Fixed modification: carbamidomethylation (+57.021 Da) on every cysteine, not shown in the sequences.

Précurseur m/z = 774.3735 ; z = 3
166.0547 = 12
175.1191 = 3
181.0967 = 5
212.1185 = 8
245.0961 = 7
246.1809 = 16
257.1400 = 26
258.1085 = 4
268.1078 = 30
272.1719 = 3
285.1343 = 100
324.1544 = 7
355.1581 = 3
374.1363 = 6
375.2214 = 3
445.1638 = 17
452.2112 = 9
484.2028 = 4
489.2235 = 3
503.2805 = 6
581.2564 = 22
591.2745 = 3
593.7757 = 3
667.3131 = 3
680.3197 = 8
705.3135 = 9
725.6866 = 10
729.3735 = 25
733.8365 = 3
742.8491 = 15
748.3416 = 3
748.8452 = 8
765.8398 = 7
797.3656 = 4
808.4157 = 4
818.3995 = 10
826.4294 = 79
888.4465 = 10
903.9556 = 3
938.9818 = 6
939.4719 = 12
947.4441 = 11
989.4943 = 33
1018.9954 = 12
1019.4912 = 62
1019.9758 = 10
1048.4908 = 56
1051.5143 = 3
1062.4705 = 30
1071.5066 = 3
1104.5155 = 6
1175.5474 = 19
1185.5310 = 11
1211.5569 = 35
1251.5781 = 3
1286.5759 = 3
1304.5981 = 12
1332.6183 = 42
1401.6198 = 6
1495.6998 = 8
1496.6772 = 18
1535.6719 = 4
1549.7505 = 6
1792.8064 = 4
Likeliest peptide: FHCATRPSLFDYPPEQEVK
Reliability: confident, 99%
Theoretical neutral mass: 2320.0947 Da
Error: +1.7 ppm
Intensity explained: 49%
Bond coverage: 10 of 18
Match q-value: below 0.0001
Protein match: 26S proteasome regulatory subunit RPN2 (SMACR_08623, A0A8S8ZDR2)
Location: 880-898
Species: Sordaria macrospora
Neutral mass: 2320.099 Da
Residues the ladder does not order: F1-H2, A4-L9, P14-E15, V18-K19
Fragment assignments: 246.1809 (y2); 257.1400 (a2); 258.1085 (int(EQ)); 285.1343 (b2); 324.1544 (int(PPE)); 355.1581 (int(PEQ)); 375.2214 (y3); 445.1638 (b3); 452.2112 (int(PPEQ)); 484.2028 (int(PEQE)); 489.2235 (int(CATR)); 503.2805 (y4); 581.2564 (int(PPEQE)); 680.3197 (int(PPEQEV)); 729.3735 (y6); 748.3416 (b12²⁺); 808.4157 (y7-H2O); 826.4294 (y7); 938.9818 (y16²⁺); 989.4943 (y8); 1018.9954 (y17²⁺); 1104.5155 (y9); 1251.5781 (y10); 1332.6183 (b11); 1495.6998 (b12)

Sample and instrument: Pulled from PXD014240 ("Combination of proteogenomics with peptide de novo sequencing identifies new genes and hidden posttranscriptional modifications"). Taxon: Sordaria macrospora. Sample details: strain: R19027 (wild type); genotype: wild type; genome: PRJNA391581; material: mycelium; time: 7 days; medium: BMM liquid medium; method: trypsin digestion, pH 8. The peptides come from proteins digested with trypsin.